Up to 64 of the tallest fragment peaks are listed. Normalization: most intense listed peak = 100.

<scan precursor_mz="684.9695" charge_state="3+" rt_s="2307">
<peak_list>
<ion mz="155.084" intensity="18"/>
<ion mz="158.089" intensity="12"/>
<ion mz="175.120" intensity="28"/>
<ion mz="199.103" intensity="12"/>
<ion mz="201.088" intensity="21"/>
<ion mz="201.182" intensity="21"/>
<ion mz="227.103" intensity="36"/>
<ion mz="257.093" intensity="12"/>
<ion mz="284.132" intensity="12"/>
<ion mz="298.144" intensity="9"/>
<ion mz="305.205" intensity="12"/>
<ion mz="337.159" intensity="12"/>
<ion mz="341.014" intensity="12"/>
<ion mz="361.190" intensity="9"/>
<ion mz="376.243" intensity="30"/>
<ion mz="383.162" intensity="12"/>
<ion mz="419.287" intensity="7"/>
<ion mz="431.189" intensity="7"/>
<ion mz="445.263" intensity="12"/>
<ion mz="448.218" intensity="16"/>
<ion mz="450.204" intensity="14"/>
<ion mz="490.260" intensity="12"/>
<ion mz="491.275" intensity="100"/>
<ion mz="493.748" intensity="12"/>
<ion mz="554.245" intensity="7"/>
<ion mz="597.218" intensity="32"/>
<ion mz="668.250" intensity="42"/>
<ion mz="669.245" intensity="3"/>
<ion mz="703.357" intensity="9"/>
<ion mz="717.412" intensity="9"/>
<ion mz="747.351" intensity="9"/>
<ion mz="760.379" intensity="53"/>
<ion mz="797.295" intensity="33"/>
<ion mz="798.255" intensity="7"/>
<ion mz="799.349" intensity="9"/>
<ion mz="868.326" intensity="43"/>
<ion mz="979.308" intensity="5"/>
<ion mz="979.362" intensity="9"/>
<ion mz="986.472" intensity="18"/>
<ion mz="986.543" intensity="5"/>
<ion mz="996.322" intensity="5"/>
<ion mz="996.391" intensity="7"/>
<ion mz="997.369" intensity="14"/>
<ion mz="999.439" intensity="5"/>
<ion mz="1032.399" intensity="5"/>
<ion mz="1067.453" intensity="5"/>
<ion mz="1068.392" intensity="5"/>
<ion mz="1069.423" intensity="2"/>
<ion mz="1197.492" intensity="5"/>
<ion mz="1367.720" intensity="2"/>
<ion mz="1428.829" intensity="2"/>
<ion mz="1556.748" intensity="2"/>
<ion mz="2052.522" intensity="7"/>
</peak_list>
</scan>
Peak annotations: y1+ (175.12), y3+ (361.19), y4+ (448.22), y5+ (597.22), y6+ (668.25), y7+ (797.30), y8+ (868.33), y9+ (996.39), b1+ (376.24), b2+ (491.28), b4+ (703.36), b5+ (760.38), b7+ (986.47), y4-NH3+ (431.19), y9-NH3+ (979.36), internal EA (201.09), internal PE (227.10)
Ranking:
#1 [iTRAQ8plex]-ADPDGPEAQAEAC[Methylthio]SGER, 0.99
PTMs: an iTRAQ 8-plex tag on the N-terminus and methylthio (MMTS) blocking on C13
Calculated monoisotopic mass: 2051.8831 Da
Precursor mass error: +1.7 ppm
Cleavages seen: 13 of 16
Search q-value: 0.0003
Order not fixed by the main ion series: P3-D4, P6-E7, G15-E16

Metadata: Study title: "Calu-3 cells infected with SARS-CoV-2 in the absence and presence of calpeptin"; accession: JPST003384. The sample originates from Homo sapiens. Conditions of this sample: strain: Calu-3; material: cells. Digest: trypsin. MS/MS acquired on TripleTOF 5600.